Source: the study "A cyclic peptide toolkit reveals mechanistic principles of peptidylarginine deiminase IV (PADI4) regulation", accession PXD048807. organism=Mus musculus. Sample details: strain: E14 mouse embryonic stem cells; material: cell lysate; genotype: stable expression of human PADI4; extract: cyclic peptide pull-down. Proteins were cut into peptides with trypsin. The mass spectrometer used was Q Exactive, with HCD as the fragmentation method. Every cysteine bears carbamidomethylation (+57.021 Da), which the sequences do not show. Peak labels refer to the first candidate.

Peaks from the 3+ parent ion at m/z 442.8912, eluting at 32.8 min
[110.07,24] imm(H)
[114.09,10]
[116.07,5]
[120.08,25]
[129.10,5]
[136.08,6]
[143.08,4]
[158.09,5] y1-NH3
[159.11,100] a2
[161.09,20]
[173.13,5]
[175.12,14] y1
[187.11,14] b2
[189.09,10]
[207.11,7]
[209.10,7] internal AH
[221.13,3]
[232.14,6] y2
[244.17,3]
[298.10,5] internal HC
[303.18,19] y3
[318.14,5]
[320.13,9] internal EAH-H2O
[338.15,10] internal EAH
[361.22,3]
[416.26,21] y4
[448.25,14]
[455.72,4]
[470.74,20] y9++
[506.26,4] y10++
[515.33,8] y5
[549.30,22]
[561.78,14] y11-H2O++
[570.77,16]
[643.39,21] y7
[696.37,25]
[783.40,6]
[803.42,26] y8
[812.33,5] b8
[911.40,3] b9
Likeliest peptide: SVEAHCGAVLAGR
Posterior probability: 99%
Close rivals: n/a
Modifications: only the fixed ones
Molecular formula: C54H91N19O18S
Share of listed intensity explained: 63%
Bonds covered: 10 of 12
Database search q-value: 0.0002
Protein: Intraflagellar transport protein 80 homolog (Ift80, Q8K057)
Residues: 101-113
Taxon: Mus musculus